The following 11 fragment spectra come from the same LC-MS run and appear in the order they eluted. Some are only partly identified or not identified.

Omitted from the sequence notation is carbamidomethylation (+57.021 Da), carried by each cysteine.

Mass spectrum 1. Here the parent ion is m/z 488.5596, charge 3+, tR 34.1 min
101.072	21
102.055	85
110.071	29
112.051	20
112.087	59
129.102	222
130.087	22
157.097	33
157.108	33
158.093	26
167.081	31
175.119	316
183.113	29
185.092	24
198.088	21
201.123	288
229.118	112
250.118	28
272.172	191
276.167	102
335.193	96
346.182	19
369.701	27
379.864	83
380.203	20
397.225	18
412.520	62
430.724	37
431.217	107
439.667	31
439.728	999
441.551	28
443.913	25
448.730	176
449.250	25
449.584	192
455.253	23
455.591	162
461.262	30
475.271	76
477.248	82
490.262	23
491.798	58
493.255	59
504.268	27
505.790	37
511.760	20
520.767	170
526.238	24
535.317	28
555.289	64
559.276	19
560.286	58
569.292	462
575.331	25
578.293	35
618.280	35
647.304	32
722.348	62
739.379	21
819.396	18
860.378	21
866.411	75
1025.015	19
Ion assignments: 175.119 -> y1 +R, 272.172 -> y2 +P, 335.193 -> y6 2+, 526.238 -> y9 2+ +SQS[Phospho], 618.280 -> y11 2+ +PS, 412.520 -> y11 3+, 229.118 -> b2 +VE, 157.108 -> y1-H2O, 158.093 -> y1-NH3, 369.701 -> y7-H3PO4 2+, 477.248 -> y9-H3PO4 2+, 520.767 -> y10-H3PO4 2+, 569.292 -> y11-H3PO4 2+, 201.123 -> a2, 101.072 -> imm. Q, 102.055 -> imm. E, 112.087 -> imm. R-NH3
Assignment: VEPSSQS[Phospho]PGRSPR
Est. probability: 80%
Could also be: VEPSS[Phospho]QSPGRSPR (prob. 10%)
These differ only in where the modification sits.

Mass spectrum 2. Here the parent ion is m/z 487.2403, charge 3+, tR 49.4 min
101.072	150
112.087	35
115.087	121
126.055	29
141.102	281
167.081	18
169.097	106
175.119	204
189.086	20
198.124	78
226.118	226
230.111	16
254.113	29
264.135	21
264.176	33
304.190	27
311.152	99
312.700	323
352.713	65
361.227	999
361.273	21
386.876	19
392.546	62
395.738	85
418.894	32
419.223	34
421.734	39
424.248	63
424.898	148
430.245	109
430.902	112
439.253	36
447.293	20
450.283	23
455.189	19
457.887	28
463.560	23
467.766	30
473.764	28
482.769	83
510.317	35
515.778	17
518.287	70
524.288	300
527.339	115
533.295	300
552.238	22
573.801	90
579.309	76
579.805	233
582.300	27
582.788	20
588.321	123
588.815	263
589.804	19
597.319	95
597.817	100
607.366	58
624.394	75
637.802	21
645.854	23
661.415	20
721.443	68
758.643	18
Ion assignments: 175.119 -> y1 +R, 527.339 -> y4 +PVR, 264.176 -> y4 2+, 624.394 -> y5 +P, 312.700 -> y5 2+, 721.443 -> y6 +P, 361.227 -> y6 2+, 463.560 -> y12 3+, 169.097 -> b2 +AP, 510.317 -> y4-NH3, 607.366 -> y5-NH3, 304.190 -> y5-NH3 2+, 352.713 -> y6-NH3 2+, 395.738 -> y7-H3PO4 2+, 439.253 -> y8-H3PO4 2+, 482.769 -> y9-H3PO4 2+, 533.295 -> y10-H3PO4 2+, 597.319 -> y11-H3PO4 2+, 637.802 -> y11-NH3 2+, 645.854 -> y12-H3PO4 2+, 141.102 -> a2, 189.086 -> TS internal, 198.124 -> PQ-CO internal, 226.118 -> PQ internal, 230.111 -> QT internal, 450.283 -> PPVR internal, 101.072 -> imm. Q, 112.087 -> imm. R-NH3, 597.817 -> y11-H3PO4 2+ isotope
Assignment: APQTSSS[Phospho]PPPVRR
Est. probability: 95%
Mods: phosphorylation on S7

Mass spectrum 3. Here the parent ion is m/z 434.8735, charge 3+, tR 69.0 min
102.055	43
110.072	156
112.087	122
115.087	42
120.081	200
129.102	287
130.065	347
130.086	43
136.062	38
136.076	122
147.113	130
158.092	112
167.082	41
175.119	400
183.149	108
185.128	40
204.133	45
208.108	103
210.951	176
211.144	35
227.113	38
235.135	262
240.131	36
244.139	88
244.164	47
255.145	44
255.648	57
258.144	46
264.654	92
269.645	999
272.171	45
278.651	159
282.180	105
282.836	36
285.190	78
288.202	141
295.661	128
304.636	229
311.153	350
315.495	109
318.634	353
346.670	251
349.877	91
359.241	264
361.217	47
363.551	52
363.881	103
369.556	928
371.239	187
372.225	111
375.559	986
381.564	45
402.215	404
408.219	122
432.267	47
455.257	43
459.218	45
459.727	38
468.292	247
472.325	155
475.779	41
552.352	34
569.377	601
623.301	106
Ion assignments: 175.119 -> y1 +R, 288.202 -> y2 +I, 359.241 -> y3 +A, 472.325 -> y4 +L, 569.377 -> y5 +P, 285.190 -> y5 2+, 244.139 -> b2 +SR, 158.092 -> y1-NH3, 552.352 -> y5-NH3, 227.113 -> b2-NH3, 235.135 -> b4-H3PO4 2+, 318.634 -> b5-H3PO4 2+, 459.218 -> b8-H3PO4 2+, 402.215 -> parent-H3PO4 3+, 282.180 -> PLA internal, 112.087 -> imm. R-NH3
Assignment: SRS[Phospho]RS[Phospho]PLAIR
Est. probability: 85%
Could also be: S[Phospho]RSRS[Phospho]PLAIR (prob. 10%)
These differ only in where the modification sits.
Mods: phosphorylation on S3 and phosphorylation on S5

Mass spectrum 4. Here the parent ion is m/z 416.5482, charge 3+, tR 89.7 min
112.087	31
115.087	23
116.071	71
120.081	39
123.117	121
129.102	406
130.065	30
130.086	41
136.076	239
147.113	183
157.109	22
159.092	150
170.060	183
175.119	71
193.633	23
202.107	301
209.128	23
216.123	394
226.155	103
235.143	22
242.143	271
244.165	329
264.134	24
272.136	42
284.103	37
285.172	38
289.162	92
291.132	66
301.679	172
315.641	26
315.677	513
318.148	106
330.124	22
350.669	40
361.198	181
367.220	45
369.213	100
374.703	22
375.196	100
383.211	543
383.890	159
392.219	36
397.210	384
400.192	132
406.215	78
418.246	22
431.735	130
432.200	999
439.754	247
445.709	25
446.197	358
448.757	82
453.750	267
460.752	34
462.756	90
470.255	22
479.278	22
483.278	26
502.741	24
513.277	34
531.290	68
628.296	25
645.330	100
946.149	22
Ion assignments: 147.113 -> y1 +K, 244.165 -> y2 +P, 157.109 -> b2 2+ +RR, 291.132 -> b4 2+ +TS[Phospho], 446.197 -> b6 2+ +FY, 502.741 -> b7 2+ +L, 129.102 -> y1-H2O, 130.086 -> y1-NH3, 226.155 -> y2-H2O, 483.278 -> b4-H3PO4, 242.143 -> b4-H3PO4 2+, 315.677 -> b5-H3PO4 2+, 397.210 -> b6-H3PO4 2+, 453.750 -> b7-H3PO4 2+, 383.890 -> parent-H3PO4 3+, 112.087 -> imm. R-NH3, 120.081 -> imm. F, 136.076 -> imm. Y
Assignment: RRTS[Phospho]FYLPK
Est. probability: 75%
Could also be: RRT[Phospho]SFYLPK (prob. 20%)
These differ only in where the modification sits.

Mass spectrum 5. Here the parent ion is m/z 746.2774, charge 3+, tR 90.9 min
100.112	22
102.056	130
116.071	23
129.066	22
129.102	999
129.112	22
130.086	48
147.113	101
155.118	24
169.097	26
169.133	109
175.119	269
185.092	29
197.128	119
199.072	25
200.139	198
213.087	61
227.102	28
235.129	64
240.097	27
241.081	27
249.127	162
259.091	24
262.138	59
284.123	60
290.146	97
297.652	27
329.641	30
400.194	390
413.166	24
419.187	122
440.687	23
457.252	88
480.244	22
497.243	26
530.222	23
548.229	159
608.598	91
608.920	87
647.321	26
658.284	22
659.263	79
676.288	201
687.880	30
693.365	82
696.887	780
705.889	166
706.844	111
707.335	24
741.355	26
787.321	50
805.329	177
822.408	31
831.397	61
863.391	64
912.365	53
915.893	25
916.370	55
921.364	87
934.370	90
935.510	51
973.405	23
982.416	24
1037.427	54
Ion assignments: 175.119 -> y1 +R, 290.146 -> y2 +D, 419.187 -> y3 +E, 548.229 -> y4 +E, 676.288 -> y5 +Q, 805.329 -> y6 +E, 934.370 -> y7 +E, 200.139 -> b2 +AK, 530.222 -> y4-H2O, 658.284 -> y5-H2O, 659.263 -> y5-NH3, 329.641 -> y5-H2O 2+, 787.321 -> y6-H2O, 916.370 -> y7-H2O, 102.056 -> imm. E, 129.112 -> imm. R
Assignment: AKPVVS[Phospho]DDDS[Phospho]EEEQEEDR
Est. probability: 90%
Mods: phosphorylation on S6 and phosphorylation on S10

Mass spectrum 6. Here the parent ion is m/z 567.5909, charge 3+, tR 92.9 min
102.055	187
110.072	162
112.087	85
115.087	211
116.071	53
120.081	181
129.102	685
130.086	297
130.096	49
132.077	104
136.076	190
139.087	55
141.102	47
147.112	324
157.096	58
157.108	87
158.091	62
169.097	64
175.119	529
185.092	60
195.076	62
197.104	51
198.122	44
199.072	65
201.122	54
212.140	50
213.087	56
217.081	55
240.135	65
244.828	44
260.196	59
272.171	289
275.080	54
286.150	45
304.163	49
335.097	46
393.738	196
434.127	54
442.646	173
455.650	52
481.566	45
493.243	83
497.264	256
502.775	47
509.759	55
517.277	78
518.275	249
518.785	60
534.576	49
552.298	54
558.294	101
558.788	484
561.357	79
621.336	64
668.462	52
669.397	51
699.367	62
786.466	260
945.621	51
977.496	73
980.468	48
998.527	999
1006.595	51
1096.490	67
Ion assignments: 147.112 -> y1 +K, 260.196 -> y2 +L, 561.357 -> y5 +TSI, 786.466 -> y7 +PQ, 393.738 -> y7 2+, 275.080 -> b2 +NC, 129.102 -> y1-H2O, 130.086 -> y1-NH3, 621.336 -> y11-H3PO4 2+, 102.055 -> imm. E
Assignment: NCSEEKS[Phospho]PQTSILK
Est. probability: 85%
Mods: phosphorylation on S7

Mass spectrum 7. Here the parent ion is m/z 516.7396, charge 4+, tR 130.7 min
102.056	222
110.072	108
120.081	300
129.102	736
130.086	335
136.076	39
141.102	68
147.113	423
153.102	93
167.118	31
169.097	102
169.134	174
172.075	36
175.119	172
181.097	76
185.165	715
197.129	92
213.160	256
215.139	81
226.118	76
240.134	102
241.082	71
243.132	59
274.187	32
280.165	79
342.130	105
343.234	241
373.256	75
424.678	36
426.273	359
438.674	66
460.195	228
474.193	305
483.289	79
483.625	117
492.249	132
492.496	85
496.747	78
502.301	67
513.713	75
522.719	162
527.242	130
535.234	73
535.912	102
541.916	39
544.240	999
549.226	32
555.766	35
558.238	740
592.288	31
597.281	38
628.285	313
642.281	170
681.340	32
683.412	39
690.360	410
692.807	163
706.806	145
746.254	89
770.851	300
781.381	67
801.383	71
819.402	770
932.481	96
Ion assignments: 147.113 -> y1 +K, 343.234 -> y3 +PV, 781.381 -> y6 +EKT[Phospho], 770.851 -> b16 2+, 129.102 -> y1-H2O, 130.086 -> y1-NH3, 426.273 -> y4-H3PO4, 683.412 -> y6-H3PO4, 492.249 -> parent-H3PO4 4+, 102.056 -> imm. E, 492.496 -> parent-H3PO4 4+ isotope
Assignment: S[Phospho]ETAPAAPAAPAPAEKT[Phospho]PVK
Est. probability: 50%
Could also be: SET[Phospho]APAAPAAPAPAEKT[Phospho]PVK (prob. 10%)
These differ only in where the modification sits.

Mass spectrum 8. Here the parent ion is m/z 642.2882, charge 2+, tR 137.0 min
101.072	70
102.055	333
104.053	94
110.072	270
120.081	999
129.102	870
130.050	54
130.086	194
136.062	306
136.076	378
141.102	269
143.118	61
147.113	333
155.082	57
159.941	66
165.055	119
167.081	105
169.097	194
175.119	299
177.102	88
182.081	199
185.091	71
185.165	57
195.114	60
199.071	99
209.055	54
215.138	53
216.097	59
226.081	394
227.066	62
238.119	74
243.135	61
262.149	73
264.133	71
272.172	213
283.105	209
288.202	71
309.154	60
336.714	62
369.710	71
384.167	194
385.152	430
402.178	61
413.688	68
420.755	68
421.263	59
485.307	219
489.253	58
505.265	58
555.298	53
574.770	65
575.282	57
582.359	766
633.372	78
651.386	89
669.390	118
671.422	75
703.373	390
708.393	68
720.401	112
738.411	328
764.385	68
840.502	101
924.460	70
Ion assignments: 147.113 -> y1 +K, 485.307 -> y4 +PQI, 582.359 -> y5 +P, 669.390 -> y6 +S, 129.102 -> y1-H2O, 130.086 -> y1-NH3, 651.386 -> y6-H2O, 738.411 -> y7-H3PO4, 369.710 -> y7-H3PO4 2+, 226.081 -> b2-H2O, 227.066 -> b2-NH3, 283.105 -> b3-H2O, 102.055 -> a1, 216.097 -> a2, 101.072 -> imm. Q, 120.081 -> imm. F
Assignment: ENGFS[Phospho]SPPQIK
Est. probability: 55%
Could also be: ENGFSS[Phospho]PPQIK (prob. 40%)
These differ only in where the modification sits.

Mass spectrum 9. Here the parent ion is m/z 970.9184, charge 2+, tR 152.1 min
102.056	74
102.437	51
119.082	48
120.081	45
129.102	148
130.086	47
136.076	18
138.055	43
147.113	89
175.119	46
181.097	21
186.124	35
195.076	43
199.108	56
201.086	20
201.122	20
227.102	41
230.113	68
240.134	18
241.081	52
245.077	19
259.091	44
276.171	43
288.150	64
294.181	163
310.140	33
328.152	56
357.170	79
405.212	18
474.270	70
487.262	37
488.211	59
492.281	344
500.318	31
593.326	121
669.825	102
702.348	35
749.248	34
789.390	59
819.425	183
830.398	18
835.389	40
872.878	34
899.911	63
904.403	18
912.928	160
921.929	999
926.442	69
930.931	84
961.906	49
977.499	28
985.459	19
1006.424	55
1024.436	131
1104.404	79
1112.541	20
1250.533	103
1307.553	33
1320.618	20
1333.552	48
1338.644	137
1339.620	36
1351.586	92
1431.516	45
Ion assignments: 147.113 -> y1 +K, 294.181 -> y2 +F, 492.281 -> y4 +PT, 593.326 -> y5 +T, 819.425 -> y7 +PE, 977.499 -> y9 +GT, 288.150 -> b2 +RM, 749.248 -> b5 +S[Phospho]MY, 129.102 -> y1-H2O, 130.086 -> y1-NH3, 276.171 -> y2-H2O, 474.270 -> y4-H2O, 669.825 -> y12-NH3 2+, 357.170 -> b3-H3PO4, 488.211 -> b4-H3PO4, 1024.436 -> b9-H3PO4, 1104.404 -> b9-H2O, 1250.533 -> b11-H3PO4, 1351.586 -> b12-H3PO4, 921.929 -> parent-H3PO4 2+, 961.906 -> parent-H2O 2+, 181.097 -> TP-H2O internal, 199.108 -> TP internal, 227.102 -> PE internal, 310.140 -> TPE-H2O internal, 328.152 -> TPE internal, 102.056 -> imm. E, 120.081 -> imm. F, 136.076 -> imm. Y
Assignment: RMS[Phospho]MYSQGTPETPTFK
Est. probability: 95%
Mods: phosphorylation on S3

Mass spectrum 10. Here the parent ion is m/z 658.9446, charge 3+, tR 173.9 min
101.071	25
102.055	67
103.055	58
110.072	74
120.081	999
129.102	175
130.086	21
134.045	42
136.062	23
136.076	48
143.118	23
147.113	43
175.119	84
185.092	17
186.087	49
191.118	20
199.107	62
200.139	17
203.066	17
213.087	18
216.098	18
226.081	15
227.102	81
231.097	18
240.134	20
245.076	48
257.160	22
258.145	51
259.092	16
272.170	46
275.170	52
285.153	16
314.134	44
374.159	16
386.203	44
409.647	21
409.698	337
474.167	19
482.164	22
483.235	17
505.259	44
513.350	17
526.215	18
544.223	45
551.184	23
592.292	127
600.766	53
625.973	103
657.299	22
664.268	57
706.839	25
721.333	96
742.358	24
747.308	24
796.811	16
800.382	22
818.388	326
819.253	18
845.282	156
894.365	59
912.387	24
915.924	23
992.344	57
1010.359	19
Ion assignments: 147.113 -> y1 +K, 275.170 -> y2 +Q, 505.259 -> y4 +TE, 592.292 -> y5 +S, 721.333 -> y6 +E, 818.388 -> y7 +P, 409.698 -> y7 2+, 483.235 -> y8 2+ +F, 482.164 -> b4, 1010.359 -> b8, 129.102 -> y1-H2O, 130.086 -> y1-NH3, 257.160 -> y2-H2O, 258.145 -> y2-NH3, 386.203 -> y3-H2O, 800.382 -> y7-H2O, 551.184 -> b5-H3PO4, 664.268 -> b6-H3PO4, 845.282 -> b7-H2O, 912.387 -> b8-H3PO4, 992.344 -> b8-H2O, 203.066 -> a2, 199.107 -> PE-CO internal, 213.087 -> TE-H2O internal, 227.102 -> PE internal, 231.097 -> TE internal, 314.134 -> PES internal, 544.223 -> PESTE internal, 101.071 -> imm. Q, 102.055 -> imm. E, 110.072 -> imm. H, 120.081 -> imm. F
Assignment: DDNHS[Phospho]LTFFPESTEQK
Est. probability: 98%
Mods: phosphorylation on S5

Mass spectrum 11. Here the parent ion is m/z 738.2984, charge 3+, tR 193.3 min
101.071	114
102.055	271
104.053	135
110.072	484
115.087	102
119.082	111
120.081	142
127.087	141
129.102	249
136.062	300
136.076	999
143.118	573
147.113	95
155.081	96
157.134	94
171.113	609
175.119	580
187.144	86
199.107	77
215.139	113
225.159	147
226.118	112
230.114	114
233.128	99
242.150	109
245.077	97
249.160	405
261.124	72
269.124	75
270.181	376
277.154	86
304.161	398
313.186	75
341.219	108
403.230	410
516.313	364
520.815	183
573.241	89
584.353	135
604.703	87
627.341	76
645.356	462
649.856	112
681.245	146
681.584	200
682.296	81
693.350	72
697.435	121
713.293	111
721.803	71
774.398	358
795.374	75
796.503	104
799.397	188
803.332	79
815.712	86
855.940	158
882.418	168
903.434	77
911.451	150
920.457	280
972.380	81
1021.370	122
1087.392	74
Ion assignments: 175.119 -> y1 +R, 304.161 -> y2 +E, 403.230 -> y3 +V, 516.313 -> y4 +L, 645.356 -> y5 +E, 774.398 -> y6 +E, 903.434 -> y7 +E, 171.113 -> b2 +GL, 270.181 -> b3 +V, 341.219 -> b4 +A, 627.341 -> y5-H2O, 143.118 -> a2, 242.150 -> VAA internal, 102.055 -> imm. E, 136.076 -> imm. Y
Assignment: GLVAAYS[Phospho]GDS[Phospho]DNEEELVER
Est. probability: 75%
Could also be: GLVAAY[Phospho]S[Phospho]GDSDNEEELVER (prob. 15%); GLVAAY[Phospho]SGDS[Phospho]DNEEELVER (prob. 5%)
These differ only in where the modification sits.

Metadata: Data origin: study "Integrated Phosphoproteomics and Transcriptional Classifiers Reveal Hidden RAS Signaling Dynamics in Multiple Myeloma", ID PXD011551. The biological source of the sample is Homo sapiens. Digest: trypsin. Instrument: Q Exactive Plus (fragmentation by HCD).